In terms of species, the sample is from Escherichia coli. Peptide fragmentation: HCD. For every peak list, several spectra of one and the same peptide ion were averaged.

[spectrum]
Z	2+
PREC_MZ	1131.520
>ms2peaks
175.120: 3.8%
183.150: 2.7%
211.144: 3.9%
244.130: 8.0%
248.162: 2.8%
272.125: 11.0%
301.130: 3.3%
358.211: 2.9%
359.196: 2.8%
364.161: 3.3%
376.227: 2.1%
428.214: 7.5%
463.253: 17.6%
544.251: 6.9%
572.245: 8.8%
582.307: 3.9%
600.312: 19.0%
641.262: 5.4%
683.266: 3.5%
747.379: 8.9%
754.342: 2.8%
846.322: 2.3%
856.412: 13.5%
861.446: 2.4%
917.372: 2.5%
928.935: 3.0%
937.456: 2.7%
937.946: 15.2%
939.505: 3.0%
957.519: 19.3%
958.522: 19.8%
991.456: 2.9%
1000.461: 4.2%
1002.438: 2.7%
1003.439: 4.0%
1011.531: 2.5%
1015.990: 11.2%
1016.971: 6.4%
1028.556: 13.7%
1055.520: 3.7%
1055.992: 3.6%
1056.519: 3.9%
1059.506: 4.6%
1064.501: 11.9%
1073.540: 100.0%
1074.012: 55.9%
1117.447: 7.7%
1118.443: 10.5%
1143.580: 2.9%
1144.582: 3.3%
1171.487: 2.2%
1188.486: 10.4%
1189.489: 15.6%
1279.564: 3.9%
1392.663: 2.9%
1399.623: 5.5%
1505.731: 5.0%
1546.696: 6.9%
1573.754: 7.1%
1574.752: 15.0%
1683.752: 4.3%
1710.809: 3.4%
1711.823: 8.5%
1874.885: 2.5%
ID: DGVYHC[Carbamidomethyl]LIC[Carbamidomethyl]DAPLFHSETK
Estimated confidence: 0.90
Modified residues: carbamidomethylation on C6 and carbamidomethylation on C9
Molecular formula: C99H148N26O31S2
Calculated monoisotopic mass: 2261.0245 Da
Share of listed intensity explained: 26%
Backbone bonds with an ion: 7 of 18
Matched peaks:
- a3, 244.130
- y2, 248.162
- b3, 272.125
- int PLF, 358.211
- y3-H2O, 359.196
- a5, 544.251
- b5, 572.245
- int PLFHS, 582.307
- y7, 861.446
- y8, 958.522
- y9-H2O, 1011.531
- y18++, 1074.012
- b9, 1118.443
- y10, 1144.582
- y12-H2O, 1399.623